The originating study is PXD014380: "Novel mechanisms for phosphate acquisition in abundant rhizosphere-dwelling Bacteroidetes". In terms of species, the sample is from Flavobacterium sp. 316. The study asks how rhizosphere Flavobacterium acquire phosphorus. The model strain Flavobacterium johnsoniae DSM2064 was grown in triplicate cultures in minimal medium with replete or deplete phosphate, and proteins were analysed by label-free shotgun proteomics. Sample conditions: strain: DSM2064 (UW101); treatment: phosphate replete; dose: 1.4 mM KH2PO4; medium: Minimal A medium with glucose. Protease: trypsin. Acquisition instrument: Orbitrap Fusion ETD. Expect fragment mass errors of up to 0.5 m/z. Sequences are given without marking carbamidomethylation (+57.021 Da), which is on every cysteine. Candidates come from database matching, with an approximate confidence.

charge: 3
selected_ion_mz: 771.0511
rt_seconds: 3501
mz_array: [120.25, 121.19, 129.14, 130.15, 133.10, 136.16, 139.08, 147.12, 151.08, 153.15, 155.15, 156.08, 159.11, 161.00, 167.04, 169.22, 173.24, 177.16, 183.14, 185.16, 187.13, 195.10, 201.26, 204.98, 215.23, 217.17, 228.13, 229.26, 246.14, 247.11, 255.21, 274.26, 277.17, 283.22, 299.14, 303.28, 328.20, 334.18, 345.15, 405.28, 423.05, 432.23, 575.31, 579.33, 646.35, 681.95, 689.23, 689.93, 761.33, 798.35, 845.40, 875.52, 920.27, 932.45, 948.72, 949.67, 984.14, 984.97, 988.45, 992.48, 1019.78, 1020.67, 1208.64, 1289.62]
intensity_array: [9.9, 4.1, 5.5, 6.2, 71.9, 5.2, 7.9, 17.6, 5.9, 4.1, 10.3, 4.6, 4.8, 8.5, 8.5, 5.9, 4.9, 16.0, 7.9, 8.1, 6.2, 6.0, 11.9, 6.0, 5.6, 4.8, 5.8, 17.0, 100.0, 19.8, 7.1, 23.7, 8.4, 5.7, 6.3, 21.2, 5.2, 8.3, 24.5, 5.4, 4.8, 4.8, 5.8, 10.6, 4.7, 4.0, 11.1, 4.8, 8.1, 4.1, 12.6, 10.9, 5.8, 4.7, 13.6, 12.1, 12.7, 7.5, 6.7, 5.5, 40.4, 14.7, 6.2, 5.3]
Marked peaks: [(147.12, "y1 +K"), (303.28, "y3 +GV"), (432.23, "y4 +E"), (579.33, "y5 +F"), (689.23, "y12(2+)"), (920.27, "y16(2+)"), (948.72, "y17(2+) +G"), (984.14, "y18(2+) +A"), (1019.78, "y19(2+) +A"), (274.26, "b2 +CI"), (345.15, "b3 +A"), (129.14, "y1-18"), (130.15, "y1-17"), (229.26, "y2-17"), (992.48, "y9-17"), (133.10, "a1"), (246.14, "y2 or a2"), (120.25, "Imm-F")]
Putative peptide: CIAAGFEANIRVESN(+0.98)VFEGVK [70%] or CIAAGFEAN(+0.98)IRVESNVFEGVK [20%]
The peaks do not settle the modification site.
Neutral mass: 2310.131 Da